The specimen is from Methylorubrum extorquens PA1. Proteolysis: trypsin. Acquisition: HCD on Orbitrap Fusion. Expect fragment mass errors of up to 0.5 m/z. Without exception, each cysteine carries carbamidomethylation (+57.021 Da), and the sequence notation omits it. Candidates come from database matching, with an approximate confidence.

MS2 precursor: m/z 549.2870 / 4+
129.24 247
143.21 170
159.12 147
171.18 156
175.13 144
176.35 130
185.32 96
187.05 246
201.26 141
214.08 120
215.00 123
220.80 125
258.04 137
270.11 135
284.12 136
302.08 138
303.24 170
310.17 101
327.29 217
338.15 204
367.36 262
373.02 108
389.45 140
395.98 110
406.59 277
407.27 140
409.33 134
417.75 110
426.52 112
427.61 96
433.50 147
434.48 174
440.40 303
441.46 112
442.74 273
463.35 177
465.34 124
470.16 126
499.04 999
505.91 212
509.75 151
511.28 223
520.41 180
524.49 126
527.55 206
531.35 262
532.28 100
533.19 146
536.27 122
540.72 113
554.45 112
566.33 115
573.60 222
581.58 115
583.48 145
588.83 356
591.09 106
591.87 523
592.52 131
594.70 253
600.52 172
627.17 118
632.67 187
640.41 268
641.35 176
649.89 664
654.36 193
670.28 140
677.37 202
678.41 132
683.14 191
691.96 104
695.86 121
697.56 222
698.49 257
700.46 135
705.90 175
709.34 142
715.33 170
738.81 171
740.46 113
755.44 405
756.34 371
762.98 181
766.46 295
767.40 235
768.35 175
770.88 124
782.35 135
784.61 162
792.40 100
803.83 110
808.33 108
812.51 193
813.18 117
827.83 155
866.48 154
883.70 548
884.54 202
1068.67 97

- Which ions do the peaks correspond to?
  499.04 = y8^2, 591.87 = y10^2, 440.40 = y3, 766.46 = b7-H2O, 187.05 = b2, 511.28 = y4, 697.56 = y5, 812.51 = y6, 762.98 = y13^2, 705.90 = y12^2, 303.24 = y2, 784.61 = b7, 175.13 = y1, 670.28 = b6 or y17^3, 441.46 = y3 isotope, 691.96 = b13^2

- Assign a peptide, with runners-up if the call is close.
  EGLLKENIDGEALDWAHKR
Reliability: firm, 99%
Competing matches: none close

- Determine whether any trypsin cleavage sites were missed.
  The number of missed sites is 2: after K5 and K18.